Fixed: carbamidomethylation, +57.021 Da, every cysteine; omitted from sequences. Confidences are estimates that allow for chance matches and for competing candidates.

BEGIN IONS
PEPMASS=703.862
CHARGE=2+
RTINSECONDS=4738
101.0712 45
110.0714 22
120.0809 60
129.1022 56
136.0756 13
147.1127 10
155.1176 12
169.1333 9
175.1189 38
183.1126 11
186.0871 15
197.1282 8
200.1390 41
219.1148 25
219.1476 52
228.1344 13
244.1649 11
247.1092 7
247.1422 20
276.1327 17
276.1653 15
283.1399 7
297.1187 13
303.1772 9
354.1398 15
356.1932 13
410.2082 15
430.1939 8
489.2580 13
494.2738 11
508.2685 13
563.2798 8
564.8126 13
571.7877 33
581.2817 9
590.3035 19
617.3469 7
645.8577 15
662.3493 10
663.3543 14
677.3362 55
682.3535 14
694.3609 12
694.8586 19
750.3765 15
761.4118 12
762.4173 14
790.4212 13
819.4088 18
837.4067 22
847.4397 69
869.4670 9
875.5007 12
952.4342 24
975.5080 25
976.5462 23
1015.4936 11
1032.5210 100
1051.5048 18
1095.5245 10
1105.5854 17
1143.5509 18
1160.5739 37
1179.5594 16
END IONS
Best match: VFQGQGLSTWQR
P(correct): 0.99
Lower-ranked matches: none
Theoretical neutral mass: 1405.7102 Da; Intensity explained: 51%; Protein: Adhesion G protein-coupled receptor E5 (Adgre5, Q9Z0M6); Position in protein: 626-637; Organism: Mus musculus; Measured neutral mass: 1405.709 Da; Order not shown by the fragments: V1-F2
Marked peaks: [(101.0712, "imm Q"), (120.0809, "imm F"), (175.1189, "y1"), (186.0871, "internal QG"), (219.1476, "a2"), (247.1422, "b2"), (276.1327, "internal FQ"), (303.1772, "y2"), (356.1932, "internal GQGL"), (489.2580, "y3"), (571.7877, "y10-H2O^2"), (590.3035, "y4"), (677.3362, "y5"), (694.8586, "p-H2O^2"), (790.4212, "y6"), (847.4397, "y7"), (975.5080, "y8"), (1015.4936, "y9-NH3"), (1032.5210, "y9"), (1143.5509, "y10-NH3"), (1160.5739, "y10")]

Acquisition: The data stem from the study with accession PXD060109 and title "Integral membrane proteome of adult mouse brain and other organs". Species: Mus musculus. Experimental condition: genotype: wild type; material: lung; extract: integral membrane fraction (carbonate-extracted); time: adult. The peptides come from proteins digested with trypsin.